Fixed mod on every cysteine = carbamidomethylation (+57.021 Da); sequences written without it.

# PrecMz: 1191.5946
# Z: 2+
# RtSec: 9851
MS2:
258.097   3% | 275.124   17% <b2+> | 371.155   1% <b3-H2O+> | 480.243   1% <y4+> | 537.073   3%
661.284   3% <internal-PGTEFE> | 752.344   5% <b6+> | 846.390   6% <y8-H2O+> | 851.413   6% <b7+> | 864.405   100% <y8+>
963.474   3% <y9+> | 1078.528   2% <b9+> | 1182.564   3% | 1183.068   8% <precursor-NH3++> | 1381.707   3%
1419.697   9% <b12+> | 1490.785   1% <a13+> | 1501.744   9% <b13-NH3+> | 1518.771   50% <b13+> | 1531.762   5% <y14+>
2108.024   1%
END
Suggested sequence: HHNTYVVNLNNLVPGTEFEGK
Confidence: 0.90
Lower-ranked matches: none
Theoretical neutral mass: 2381.1764 Da
Mass error: -0.7 ppm
Intensity explained: 95%
Backbone bonds with an ion: 7 of 20
Protein: Superoxide dismutase [Fe] (sodB, Q88PD5)
Position in protein: 31-51
Taxon: Pseudomonas putida

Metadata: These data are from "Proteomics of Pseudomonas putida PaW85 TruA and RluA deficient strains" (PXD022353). Material from Pseudomonas putida KT2440 was analysed. Cells grown in M9 glucose + casamino acids to mid-log (OD580 ~1.0); whole-cell proteome trypsin digested; label-free LC-MS/MS on Agilent 1200 nanoLC with LTQ Orbitrap XL; MaxQuant/Perseus quantification. Sample details: strain: PaW85 (KT2440 isogenic); material: whole cells; genotype: truA deletion; medium: M9 glucose + casamino acids; time: mid-log phase. The proteins were cleaved with trypsin. Measured on LTQ Orbitrap XL.